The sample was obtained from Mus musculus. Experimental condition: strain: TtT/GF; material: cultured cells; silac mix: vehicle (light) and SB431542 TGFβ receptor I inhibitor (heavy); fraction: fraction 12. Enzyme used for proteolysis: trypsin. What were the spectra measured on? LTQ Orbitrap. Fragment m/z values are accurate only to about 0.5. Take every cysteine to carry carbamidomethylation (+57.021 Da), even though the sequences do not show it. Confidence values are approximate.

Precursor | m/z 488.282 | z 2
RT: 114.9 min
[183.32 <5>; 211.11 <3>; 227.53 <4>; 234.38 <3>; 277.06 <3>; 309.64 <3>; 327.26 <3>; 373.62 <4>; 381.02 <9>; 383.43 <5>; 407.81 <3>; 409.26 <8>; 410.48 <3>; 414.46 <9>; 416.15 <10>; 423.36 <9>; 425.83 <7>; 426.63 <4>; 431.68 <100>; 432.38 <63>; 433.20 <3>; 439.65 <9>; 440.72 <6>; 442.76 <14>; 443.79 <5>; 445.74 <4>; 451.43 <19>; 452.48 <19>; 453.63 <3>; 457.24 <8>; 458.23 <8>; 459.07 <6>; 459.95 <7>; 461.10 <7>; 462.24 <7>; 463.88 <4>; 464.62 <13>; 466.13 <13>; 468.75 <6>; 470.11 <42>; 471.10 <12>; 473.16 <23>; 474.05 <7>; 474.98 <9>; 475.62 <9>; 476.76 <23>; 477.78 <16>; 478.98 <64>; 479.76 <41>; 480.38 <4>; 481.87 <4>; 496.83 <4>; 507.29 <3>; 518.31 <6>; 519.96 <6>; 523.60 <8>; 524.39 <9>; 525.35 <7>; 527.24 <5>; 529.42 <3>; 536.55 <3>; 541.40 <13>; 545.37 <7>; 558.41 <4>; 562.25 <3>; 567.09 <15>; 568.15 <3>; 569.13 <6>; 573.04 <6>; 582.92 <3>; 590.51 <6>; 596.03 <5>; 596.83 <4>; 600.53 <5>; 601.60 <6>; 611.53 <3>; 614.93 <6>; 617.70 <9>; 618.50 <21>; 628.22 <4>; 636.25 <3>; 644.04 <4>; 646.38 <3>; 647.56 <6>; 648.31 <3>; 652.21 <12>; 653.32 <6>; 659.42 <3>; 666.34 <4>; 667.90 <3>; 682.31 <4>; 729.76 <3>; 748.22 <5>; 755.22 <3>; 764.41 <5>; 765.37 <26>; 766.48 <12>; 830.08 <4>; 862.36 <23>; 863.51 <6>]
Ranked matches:
* ASSEGLSK[+6.0201]GK[+6.0201]: 0.40
Observed mass: 974.549 Da
Fragment matches: 431.68 = y4, 478.98 = prec-18^2+, 432.38 = b5, 414.46 = y4-17 or b5-18, 545.37 = b6, 601.60 = y6, 433.20 = b5 13C